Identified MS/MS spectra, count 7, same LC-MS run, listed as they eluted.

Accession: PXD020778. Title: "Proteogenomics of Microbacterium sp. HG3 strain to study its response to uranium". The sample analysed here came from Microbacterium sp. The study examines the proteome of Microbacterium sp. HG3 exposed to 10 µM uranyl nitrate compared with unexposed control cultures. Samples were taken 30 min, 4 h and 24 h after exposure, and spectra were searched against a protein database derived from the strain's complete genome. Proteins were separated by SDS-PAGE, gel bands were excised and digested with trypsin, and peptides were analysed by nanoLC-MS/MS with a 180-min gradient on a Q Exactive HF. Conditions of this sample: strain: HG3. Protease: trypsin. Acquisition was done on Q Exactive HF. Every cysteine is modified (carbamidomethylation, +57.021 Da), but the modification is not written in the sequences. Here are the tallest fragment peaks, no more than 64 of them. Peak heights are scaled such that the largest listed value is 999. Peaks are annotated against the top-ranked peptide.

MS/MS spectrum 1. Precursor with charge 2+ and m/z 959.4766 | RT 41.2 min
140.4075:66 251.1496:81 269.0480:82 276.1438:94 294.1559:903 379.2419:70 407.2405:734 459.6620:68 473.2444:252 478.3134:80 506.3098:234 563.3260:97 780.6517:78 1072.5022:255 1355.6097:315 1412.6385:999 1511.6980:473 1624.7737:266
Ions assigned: 473.2444 = y5; 1072.5022 = y12; 1355.6097 = y15; 1412.6385 = y16; 1511.6980 = y17; 1624.7737 = y18; 294.1559 = b3; 407.2405 = b4; 506.3098 = b5; 563.3260 = b6; 276.1438 = b3-H2O; 379.2419 = a4; 478.3134 = a5; 251.1496 = int HL
ID: GVHLVGPADGELAGGDSGPGR (prob. 90%)
Share of listed intensity explained: 94%
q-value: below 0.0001
Residues whose order the peaks leave open: G1-H3, P7-D9, G10-D16, S17-R21

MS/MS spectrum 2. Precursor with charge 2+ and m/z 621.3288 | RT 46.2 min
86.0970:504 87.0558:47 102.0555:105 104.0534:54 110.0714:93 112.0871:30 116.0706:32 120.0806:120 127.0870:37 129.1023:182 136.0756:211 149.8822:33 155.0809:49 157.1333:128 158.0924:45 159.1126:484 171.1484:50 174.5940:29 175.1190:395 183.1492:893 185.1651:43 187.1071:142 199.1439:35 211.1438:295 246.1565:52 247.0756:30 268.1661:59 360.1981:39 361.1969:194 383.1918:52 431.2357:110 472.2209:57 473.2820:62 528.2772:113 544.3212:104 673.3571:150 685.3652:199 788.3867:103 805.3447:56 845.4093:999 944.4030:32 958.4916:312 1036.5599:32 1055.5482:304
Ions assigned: 175.1190 = y1; 246.1565 = y2; 360.1981 = y3; 431.2357 = y4; 544.3212 = y5; 673.3571 = y6; 788.3867 = y7; 845.4093 = y8; 958.4916 = y9; 1055.5482 = y10; 528.2772 = y10 2+; 187.1071 = b2; 158.0924 = y1-NH3; 159.1126 = a2; 183.1492 = int PL-CO; 211.1438 = int PL; 268.1661 = int PLG; 383.1918 = int PLGD; 86.0970 = imm L/I; 87.0558 = imm N; 102.0555 = imm E; 112.0871 = imm R-NH3
ID: SVPLGDELANAR (prob. 99%)
Share of listed intensity explained: 75%
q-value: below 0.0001
Residues whose order the peaks leave open: S1-V2

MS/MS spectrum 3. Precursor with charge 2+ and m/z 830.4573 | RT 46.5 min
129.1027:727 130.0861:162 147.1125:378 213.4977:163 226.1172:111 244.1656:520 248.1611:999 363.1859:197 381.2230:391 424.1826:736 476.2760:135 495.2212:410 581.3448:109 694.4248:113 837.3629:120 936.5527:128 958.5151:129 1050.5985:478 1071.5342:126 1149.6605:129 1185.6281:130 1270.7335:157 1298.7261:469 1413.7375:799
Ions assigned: 147.1125 = y1; 244.1656 = y2; 381.2230 = y3; 581.3448 = y5; 694.4248 = y6; 936.5527 = y8; 226.1172 = b2; 129.1027 = y1-H2O; 130.0861 = y1-NH3; 424.1826 = b5-NH3
ID: QPSAGPVSEILTVHPK (prob. 90%)
Share of listed intensity explained: 43%
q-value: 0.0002
Residues whose order the peaks leave open: Q1-P2, S3-S8, E9-I10, T12-V13

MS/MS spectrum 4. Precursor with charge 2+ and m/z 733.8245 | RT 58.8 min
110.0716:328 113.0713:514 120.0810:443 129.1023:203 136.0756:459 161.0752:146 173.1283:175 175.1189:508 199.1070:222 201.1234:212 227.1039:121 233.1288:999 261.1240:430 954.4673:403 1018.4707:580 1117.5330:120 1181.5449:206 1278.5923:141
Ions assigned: 175.1189 = y1; 1018.4707 = y8; 1181.5449 = y9; 1278.5923 = y10; 954.4673 = y8-CH4SO; 1117.5330 = y9-CH4SO; 161.0752 = a2; 120.0810 = imm F; 136.0756 = imm Y
ID: GMPYSEM[Oxidation]AVFYR (prob. 90%)
Share of listed intensity explained: 48%
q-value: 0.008
Residues whose order the peaks leave open: G1-M2, S5-Y11

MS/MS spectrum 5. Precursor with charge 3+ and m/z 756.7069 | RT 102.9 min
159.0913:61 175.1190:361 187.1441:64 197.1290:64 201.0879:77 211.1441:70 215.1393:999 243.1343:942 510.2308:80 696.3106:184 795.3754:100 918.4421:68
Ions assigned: 175.1190 = y1; 510.2308 = y4; 696.3106 = y5; 795.3754 = y6; 243.1343 = b2; 215.1393 = a2; 201.0879 = int AE; 159.0913 = imm W
ID: LELTGLMRPFDAEVWYGDR (prob. 90%)
Share of listed intensity explained: 91%
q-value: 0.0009
Residues whose order the peaks leave open: L1-E2, L3-E13, Y16-D18

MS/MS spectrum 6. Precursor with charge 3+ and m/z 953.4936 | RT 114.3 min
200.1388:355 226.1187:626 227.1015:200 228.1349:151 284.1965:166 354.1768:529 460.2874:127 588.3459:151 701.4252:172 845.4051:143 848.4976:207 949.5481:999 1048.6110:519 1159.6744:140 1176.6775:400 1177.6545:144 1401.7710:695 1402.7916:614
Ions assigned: 460.2874 = y4; 588.3459 = y5; 701.4252 = y6; 848.4976 = y7; 949.5481 = y8; 1048.6110 = y9; 1176.6775 = y10; 1401.7710 = y12; 228.1349 = b2; 845.4051 = b7; 200.1388 = a2; 226.1187 = int PQ; 227.1015 = int PE; 354.1768 = int PQQ
ID: NLLDEM[Oxidation]LGDPELTPQQVTFLQATIR (prob. 90%)
Share of listed intensity explained: 83%
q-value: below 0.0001
Residues whose order the peaks leave open: N1-L2, L3-L7, G8-T13, P14-Q15, A22-R25

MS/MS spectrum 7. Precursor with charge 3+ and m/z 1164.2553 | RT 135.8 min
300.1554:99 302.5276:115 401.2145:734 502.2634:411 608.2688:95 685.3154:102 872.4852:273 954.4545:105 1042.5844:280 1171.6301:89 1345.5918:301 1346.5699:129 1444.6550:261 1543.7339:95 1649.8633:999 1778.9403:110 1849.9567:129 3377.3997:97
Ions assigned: 401.2145 = y3; 502.2634 = y4; 872.4852 = y8; 1042.5844 = y10; 1171.6301 = y11; 1649.8633 = y15; 300.1554 = b3; 685.3154 = b7; 954.4545 = b10; 1345.5918 = b13; 1444.6550 = b14; 1543.7339 = b15; 608.2688 = int PSFFE
ID: EAVSPSNPTAFDEVVVAQPSFFEGLGSLLTPER (prob. 90%)
Share of listed intensity explained: 87%
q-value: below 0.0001
Residues whose order the peaks leave open: E1-V3, S4-N7, P8-A10, F11-E13, V16-Q18, P19-F22, G24-L25, G26-L29, P31-R33